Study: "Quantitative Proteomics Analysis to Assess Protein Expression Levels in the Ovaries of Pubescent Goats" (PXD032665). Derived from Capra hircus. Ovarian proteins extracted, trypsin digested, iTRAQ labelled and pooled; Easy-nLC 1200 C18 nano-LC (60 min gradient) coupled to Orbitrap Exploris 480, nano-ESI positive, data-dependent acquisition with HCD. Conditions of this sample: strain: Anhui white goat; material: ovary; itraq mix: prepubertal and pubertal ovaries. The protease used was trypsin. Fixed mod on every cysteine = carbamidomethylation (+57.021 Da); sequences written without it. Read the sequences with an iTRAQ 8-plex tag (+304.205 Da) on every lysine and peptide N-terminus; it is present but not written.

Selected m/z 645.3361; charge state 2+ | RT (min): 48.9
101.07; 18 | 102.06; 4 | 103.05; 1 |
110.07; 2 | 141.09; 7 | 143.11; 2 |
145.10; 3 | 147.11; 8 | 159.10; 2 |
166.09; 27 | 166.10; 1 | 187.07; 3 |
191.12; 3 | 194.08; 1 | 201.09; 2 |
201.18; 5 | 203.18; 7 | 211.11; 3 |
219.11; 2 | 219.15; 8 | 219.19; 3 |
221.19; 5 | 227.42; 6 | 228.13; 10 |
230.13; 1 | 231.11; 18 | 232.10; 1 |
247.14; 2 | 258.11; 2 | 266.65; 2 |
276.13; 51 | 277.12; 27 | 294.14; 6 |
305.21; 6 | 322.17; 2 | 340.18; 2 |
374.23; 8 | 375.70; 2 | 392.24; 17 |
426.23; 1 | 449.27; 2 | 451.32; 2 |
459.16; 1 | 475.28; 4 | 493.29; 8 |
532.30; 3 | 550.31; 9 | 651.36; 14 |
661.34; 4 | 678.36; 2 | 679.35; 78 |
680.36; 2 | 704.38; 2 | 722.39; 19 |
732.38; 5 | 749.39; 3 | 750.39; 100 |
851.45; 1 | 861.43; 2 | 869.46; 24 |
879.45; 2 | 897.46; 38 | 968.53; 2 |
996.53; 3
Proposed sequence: STGEAFVQF [99%]
Modified residues: only the fixed ones | Theoretical neutral mass: 1288.6606 Da | Precursor mass error: -2.3 ppm | Bond coverage: 8 of 8 | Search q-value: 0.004 | Neutral mass: 1288.658 Da | Termini: one end was not made by the enzyme
Fragment matches: imm Q 101.07; imm E 102.06; y(1) 166.09; GE internal 187.07; AF-CO internal 191.12; EA internal 201.09; AF internal 219.11; FV-CO internal 219.15; VQ internal 228.13; FV internal 247.14; GEA internal 258.11; y(2)-H2O 276.13; y(2)-NH3 277.12; y(2) 294.14; b(1) 392.24; b(2)-H2O 475.28; b(2) 493.29; b(3)-H2O 532.30; b(3) 550.31; a(4) 651.36; b(4)-H2O 661.34; b(4) 679.35; a(5) 722.39; b(5)-H2O 732.38; b(5) 750.39; a(6) 869.46; b(6)-H2O 879.45; b(6) 897.46; a(7) 968.53; b(7) 996.53